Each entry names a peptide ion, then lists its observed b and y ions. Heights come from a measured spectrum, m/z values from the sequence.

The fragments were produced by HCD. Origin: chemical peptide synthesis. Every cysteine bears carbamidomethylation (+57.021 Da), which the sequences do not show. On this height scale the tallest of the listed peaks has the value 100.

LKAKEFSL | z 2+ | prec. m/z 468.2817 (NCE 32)
    peak 132.102 / 27 y1
    peak 219.134 / 31 y2
    peak 242.186 / 14 b2
    peak 313.223 / 4 b3
    peak 359.218 / 2 b6 2+
    peak 366.202 / 3 y3
    peak 402.734 / 9 b7 2+
    peak 411.740 / 40 y7 2+
    peak 441.318 / 2 b4
    peak 495.245 / 4 y4
    peak 570.361 / 5 b5
    peak 623.340 / 17 y5
    peak 694.377 / 100 y6
    peak 717.429 / 7 b6
    peak 804.461 / 16 b7
    peak 822.472 / 41 y7

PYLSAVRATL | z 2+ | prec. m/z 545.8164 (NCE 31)
    peak 261.123 / 51 b2
    peak 374.207 / 7 b3
    peak 394.227 / 1 b7 2+
    peak 460.288 / 4 y4
    peak 461.239 / 2 b4
    peak 480.269 / 2 b9 2+
    peak 559.356 / 7 y5
    peak 630.393 / 16 y6
    peak 717.425 / 78 y7
    peak 787.446 / 1 b7
    peak 830.509 / 100 y8
    peak 993.573 / 48 y9

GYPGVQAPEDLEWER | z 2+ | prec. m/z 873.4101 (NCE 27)
    peak 175.119 / 1 y1
    peak 375.166 / 2 b4
    peak 474.235 / 5 b5
    peak 490.241 / 2 y3
    peak 602.293 / 2 b6
    peak 619.283 / 1 y4
    peak 673.330 / 4 b7
    peak 732.367 / 3 y5
    peak 763.368 / 100 y13 2+
    peak 847.394 / 1 y6
    peak 1073.490 / 30 y8
    peak 1144.527 / 14 y9
    peak 1256.579 / 2 b12
    peak 1272.585 / 12 y10
    peak 1371.654 / 2 y11
    peak 1428.675 / 3 y12
    peak 1525.728 / 2 y13

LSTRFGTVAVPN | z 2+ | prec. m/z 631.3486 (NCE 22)
    peak 230.114 / 100 y2
    peak 329.182 / 3 y3
    peak 467.261 / 7 b9 2+
    peak 516.795 / 5 b10 2+
    peak 565.322 / 2 b11 2+
    peak 862.478 / 3 b8
    peak 933.515 / 9 b9
    peak 1032.584 / 96 b10

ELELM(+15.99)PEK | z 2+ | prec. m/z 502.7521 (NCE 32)
    peak 147.113 / 14 y1
    peak 243.134 / 15 b2
    peak 276.155 / 7 y2
    peak 317.167 / 2 y5 2+
    peak 373.208 / 100 y3
    peak 520.244 / 29 y4
    peak 633.328 / 26 y5
    peak 762.370 / 33 y6
    peak 875.454 / 2 y7

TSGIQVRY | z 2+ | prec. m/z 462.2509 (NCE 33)
    peak 182.081 / 3 y1
    peak 189.087 / 22 b2
    peak 246.108 / 9 b3
    peak 283.158 / 1 y4 2+
    peak 338.182 / 11 y2
    peak 339.700 / 2 y5 2+
    peak 359.193 / 2 b4
    peak 371.714 / 2 b7 2+
    peak 437.251 / 19 y3
    peak 565.309 / 70 y4
    peak 678.393 / 19 y5
    peak 735.415 / 100 y6
    peak 822.447 / 33 y7

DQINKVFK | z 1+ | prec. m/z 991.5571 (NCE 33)
    peak 147.113 / 3 y1
    peak 244.093 / 100 b2
    peak 294.181 / 12 y2
    peak 357.177 / 36 b3
    peak 393.250 / 9 y3
    peak 471.220 / 22 b4
    peak 521.345 / 17 y4
    peak 599.315 / 14 b5
    peak 635.388 / 17 y5
    peak 698.383 / 87 b6
    peak 748.472 / 9 y6
    peak 845.452 / 22 b7
    peak 876.530 / 9 y7

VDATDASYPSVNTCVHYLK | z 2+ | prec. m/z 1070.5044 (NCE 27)
    peak 215.103 / 3 b2
    peak 286.140 / 4 b3
    peak 387.187 / 3 b4
    peak 423.260 / 3 y3
    peak 502.214 / 3 b5
    peak 560.319 / 8 y4
    peak 573.251 / 6 b6
    peak 659.335 / 7 y11 2+
    peak 660.284 / 4 b7
    peak 740.866 / 4 y12 2+
    peak 819.901 / 3 y14 2+
    peak 823.347 / 8 b8
    peak 920.466 / 3 y7
    peak 927.938 / 4 y16 2+
    peak 963.457 / 4 y17 2+
    peak 1034.509 / 8 y8
    peak 1133.577 / 4 y9
    peak 1220.609 / 6 y10
    peak 1317.662 / 100 y11
    peak 1480.725 / 18 y12
    peak 1567.757 / 16 y13
    peak 1638.794 / 4 y14
    peak 1717.749 / 2 b16
    peak 1753.821 / 3 y15

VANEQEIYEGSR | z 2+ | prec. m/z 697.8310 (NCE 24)
    peak 171.113 / 22 b2
    peak 175.119 / 6 y1
    peak 262.151 / 6 y2
    peak 285.156 / 23 b3
    peak 319.172 / 36 y3
    peak 414.198 / 31 b4
    peak 448.215 / 36 y4
    peak 491.235 / 6 y8 2+
    peak 542.257 / 16 b5
    peak 555.757 / 3 y9 2+
    peak 611.278 / 100 y5
    peak 612.778 / 52 y10 2+
    peak 648.297 / 17 y11 2+
    peak 671.299 / 20 b6
    peak 724.362 / 60 y6
    peak 784.384 / 15 b7
    peak 853.405 / 81 y7
    peak 947.447 / 6 b8
    peak 981.464 / 75 y8
    peak 1076.490 / 7 b9
    peak 1110.506 / 28 y9
    peak 1224.549 / 28 y10
    peak 1295.586 / 8 y11

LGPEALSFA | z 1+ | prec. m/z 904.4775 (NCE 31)
    peak 237.123 / 10 y2
    peak 268.166 / 8 b3
    peak 324.155 / 7 y3
    peak 397.208 / 21 b4
    peak 468.245 / 100 b5
    peak 581.329 / 38 b6
    peak 668.361 / 20 b7
    peak 734.372 / 22 y7
    peak 815.430 / 6 b8

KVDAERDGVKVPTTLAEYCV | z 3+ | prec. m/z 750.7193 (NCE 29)
    peak 118.086 / 19 y1
    peak 228.171 / 5 b2
    peak 278.117 / 100 y2
    peak 343.198 / 7 b3
    peak 414.235 / 4 b4
    peak 441.180 / 13 y3
    peak 549.799 / 7 b10 2+
    peak 599.333 / 15 b11 2+
    peak 698.383 / 3 b13 2+
    peak 699.378 / 6 b6
    peak 718.876 / 14 y13 2+
    peak 748.907 / 7 b14 2+
    peak 776.390 / 8 y14 2+
    peak 805.449 / 18 b15 2+
    peak 814.405 / 8 b7
    peak 840.968 / 25 b16 2+
    peak 905.489 / 63 b17 2+
    peak 954.480 / 4 y17 2+
    peak 970.495 / 18 b9
    peak 987.021 / 32 b18 2+
    peak 1011.994 / 3 y18 2+
    peak 1053.492 / 4 y9
    peak 1098.590 / 5 b10
    peak 1197.659 / 13 b11

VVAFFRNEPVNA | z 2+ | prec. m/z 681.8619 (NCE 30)
    peak 199.144 / 5 b2
    peak 204.098 / 97 y2
    peak 270.181 / 63 b3
    peak 303.166 / 5 y3
    peak 400.219 / 49 y4
    peak 417.250 / 10 b4
    peak 482.256 / 13 b8 2+
    peak 530.782 / 13 b9 2+
    peak 547.275 / 7 y9 2+
    peak 580.317 / 3 b10 2+
    peak 720.419 / 11 b6
    peak 799.406 / 19 y7
    peak 834.462 / 6 b7
    peak 946.474 / 54 y8
    peak 963.505 / 100 b8
    peak 1060.557 / 6 b9
    peak 1093.542 / 84 y9
    peak 1159.626 / 80 b10

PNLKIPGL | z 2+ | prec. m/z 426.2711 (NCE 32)
    peak 132.102 / 21 y1
    peak 189.123 / 7 y2
    peak 212.103 / 39 b2
    peak 286.176 / 100 y3
    peak 325.187 / 22 b3
    peak 399.260 / 16 y4
    peak 453.282 / 16 b4
    peak 527.355 / 6 y5
    peak 566.366 / 24 b5
    peak 640.439 / 9 y6
    peak 720.440 / 6 b7
    peak 754.482 / 5 y7

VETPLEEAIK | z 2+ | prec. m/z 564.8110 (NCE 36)
    peak 147.113 / 16 y1
    peak 229.118 / 100 b2
    peak 260.197 / 7 y2
    peak 330.166 / 8 b3
    peak 331.234 / 13 y3
    peak 400.232 / 48 y7 2+
    peak 450.755 / 5 y8 2+
    peak 460.277 / 16 y4
    peak 589.319 / 25 y5
    peak 702.403 / 24 y6
    peak 799.456 / 55 y7
    peak 900.504 / 25 y8
    peak 1029.546 / 4 y9